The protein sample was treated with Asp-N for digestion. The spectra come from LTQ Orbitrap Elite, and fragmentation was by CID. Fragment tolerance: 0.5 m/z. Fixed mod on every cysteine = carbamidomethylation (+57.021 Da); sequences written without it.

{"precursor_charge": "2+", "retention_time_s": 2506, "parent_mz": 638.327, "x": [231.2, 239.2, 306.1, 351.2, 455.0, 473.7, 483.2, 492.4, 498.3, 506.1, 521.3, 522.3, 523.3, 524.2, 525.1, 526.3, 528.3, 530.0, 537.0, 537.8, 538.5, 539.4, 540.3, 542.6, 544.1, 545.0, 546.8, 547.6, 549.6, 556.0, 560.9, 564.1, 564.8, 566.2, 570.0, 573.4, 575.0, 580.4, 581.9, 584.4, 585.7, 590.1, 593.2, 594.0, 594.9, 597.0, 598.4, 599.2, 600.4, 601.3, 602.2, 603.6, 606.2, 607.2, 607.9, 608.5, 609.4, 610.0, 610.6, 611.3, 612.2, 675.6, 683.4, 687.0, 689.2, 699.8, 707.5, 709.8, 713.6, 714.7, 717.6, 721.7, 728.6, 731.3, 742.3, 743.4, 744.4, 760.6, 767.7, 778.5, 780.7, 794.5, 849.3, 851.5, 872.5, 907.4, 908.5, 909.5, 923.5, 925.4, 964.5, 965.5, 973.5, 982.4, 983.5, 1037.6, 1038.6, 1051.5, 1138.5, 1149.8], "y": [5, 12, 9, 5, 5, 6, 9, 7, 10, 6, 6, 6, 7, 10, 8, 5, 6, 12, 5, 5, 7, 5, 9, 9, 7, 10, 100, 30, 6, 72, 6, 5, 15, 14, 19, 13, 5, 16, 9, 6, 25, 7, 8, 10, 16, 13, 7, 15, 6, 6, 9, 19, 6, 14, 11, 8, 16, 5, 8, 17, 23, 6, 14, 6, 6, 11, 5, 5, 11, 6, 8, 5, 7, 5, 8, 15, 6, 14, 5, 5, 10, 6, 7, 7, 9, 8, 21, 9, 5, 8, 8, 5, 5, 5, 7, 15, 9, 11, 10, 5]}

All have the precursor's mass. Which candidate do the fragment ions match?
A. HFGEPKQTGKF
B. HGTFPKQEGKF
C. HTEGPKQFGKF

Choice C, HTEGPKQFGKF. Totals of matched b and y ions: 7 for A, 8 for B and 14 for C.

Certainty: almost certain
Ion assignments: 546.8 -> b10-H2O 2+, 556.0 -> b10 2+, 908.5 -> y8, 570.0 -> y10 2+, 609.4 -> y5-NH3, 1037.6 -> y9, 239.2 -> b2, 1138.5 -> y10, 498.3 -> y4, 909.5 -> y8 M+1, 1038.6 -> y9 M+1, 907.4 -> b8-H2O, 964.5 -> b9-H2O, 925.4 -> b8, 851.5 -> y7, 522.3 -> b5, 778.5 -> b7, 982.4 -> b9, 351.2 -> y3